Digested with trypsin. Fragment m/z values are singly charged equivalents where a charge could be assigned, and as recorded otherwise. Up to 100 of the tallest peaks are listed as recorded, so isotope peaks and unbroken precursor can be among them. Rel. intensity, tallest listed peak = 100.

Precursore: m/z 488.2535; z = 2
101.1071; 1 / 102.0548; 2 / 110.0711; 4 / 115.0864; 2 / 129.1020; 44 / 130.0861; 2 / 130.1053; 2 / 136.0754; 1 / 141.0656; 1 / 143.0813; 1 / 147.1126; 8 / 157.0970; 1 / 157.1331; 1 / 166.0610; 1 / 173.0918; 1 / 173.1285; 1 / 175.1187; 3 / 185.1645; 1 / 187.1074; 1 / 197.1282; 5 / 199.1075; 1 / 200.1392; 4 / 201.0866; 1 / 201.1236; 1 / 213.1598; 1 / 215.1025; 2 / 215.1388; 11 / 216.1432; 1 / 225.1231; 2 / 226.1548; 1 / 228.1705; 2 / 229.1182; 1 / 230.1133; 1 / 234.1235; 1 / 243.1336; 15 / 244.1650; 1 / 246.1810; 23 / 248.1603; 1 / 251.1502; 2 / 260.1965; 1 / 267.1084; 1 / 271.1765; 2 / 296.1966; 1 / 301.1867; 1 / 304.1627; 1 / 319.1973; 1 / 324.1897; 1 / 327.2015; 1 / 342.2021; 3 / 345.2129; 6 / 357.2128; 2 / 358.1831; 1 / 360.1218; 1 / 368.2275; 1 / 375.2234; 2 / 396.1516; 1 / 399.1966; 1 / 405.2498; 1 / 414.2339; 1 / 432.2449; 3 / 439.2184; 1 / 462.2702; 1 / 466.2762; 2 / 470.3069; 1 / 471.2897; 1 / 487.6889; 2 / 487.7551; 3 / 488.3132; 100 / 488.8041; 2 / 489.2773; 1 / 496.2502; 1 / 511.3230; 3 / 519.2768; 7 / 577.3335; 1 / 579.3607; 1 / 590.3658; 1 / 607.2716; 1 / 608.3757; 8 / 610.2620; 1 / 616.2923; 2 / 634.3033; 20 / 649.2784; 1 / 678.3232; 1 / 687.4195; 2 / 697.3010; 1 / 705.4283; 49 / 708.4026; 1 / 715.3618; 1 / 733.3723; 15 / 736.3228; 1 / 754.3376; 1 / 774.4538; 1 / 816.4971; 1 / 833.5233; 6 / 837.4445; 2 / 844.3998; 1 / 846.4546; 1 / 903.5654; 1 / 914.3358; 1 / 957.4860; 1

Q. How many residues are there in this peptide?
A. The peptide is 9 residues long.

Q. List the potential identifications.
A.
  ELVDSSPTK - 0.99

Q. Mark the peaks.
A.
- y1+, 147.1126
- y2+, 248.1603
- y3+, 345.2129
- y4+, 432.2449
- y5+, 519.2768
- y6+, 634.3033
- y7+, 733.3723
- y8+, 846.4546
- b2+, 243.1336
- b3+, 342.2021
- y1-H2O+, 129.1020
- y1-NH3+, 130.0861
- y3-H2O+, 327.2015
- y4-H2O+, 414.2339
- y6-H2O+, 616.2923
- y7-H2O+, 715.3618
- y7-H2O++, 358.1831
- b2-H2O+, 225.1231
- b3-H2O+, 324.1897
- b4-H2O+, 439.2184
- a1+, 102.0548
- a2+, 215.1388
- imm K, 101.1071
- y1-H2O+ 13C, 130.1053
- a2+ 13C, 216.1432

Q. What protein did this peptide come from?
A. DNA-directed RNA polymerases II, IV and V subunit 3 (LOC104233993, A0A1U7X4I6, Nicotiana sylvestris), residues 211 to 219 (not unique: other genes encoding it, 1).

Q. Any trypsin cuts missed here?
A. There are none.

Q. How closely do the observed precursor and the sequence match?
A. Calculation gives m/z 488.2533, hence an error of +0.4 ppm.